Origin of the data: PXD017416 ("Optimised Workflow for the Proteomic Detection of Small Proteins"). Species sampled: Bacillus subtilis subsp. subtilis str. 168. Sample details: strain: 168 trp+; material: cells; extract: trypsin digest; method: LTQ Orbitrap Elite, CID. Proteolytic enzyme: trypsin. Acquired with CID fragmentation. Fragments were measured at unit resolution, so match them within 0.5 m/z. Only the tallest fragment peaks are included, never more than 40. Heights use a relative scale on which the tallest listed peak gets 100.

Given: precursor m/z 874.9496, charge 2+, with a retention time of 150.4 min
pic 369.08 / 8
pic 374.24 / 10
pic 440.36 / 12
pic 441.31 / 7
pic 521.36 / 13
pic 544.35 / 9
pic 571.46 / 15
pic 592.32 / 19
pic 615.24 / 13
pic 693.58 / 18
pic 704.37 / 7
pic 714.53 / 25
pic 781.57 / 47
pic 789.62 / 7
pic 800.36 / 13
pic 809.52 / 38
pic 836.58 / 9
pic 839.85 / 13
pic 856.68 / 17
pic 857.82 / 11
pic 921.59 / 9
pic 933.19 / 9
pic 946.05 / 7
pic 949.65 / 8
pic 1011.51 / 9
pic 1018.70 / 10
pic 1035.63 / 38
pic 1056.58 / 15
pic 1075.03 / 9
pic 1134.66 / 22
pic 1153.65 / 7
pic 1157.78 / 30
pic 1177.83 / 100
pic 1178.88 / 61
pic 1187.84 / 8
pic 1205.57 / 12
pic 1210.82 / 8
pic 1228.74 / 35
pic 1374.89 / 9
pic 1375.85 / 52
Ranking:
1) MLADLAVNDLTAFNQL, probability 98%
Modifications: none | Calculated mass: 1747.8815 Da | Share of listed intensity explained: 46% | Backbone bonds with an ion: 8 of 15 | Peptide ends: one end was not made by the enzyme | Residues the ladder does not order: M1-L5, D9-L10, N14-L16
Peak identities: 374.24 y(3), 521.36 y(4), 592.32 y(5), 693.58 y(6), 921.59 y(8), 1035.63 y(9), 1134.66 y(10), 1205.57 y(11), 544.35 b(5), 615.24 b(6), 714.53 b(7), 1056.58 b(10), 1157.78 b(11), 1228.74 b(12), 1375.85 b(13), 789.62 y(7)-NH3, 1018.70 y(9)-NH3, 1187.84 y(11)-H2O, 1210.82 b(12)-H2O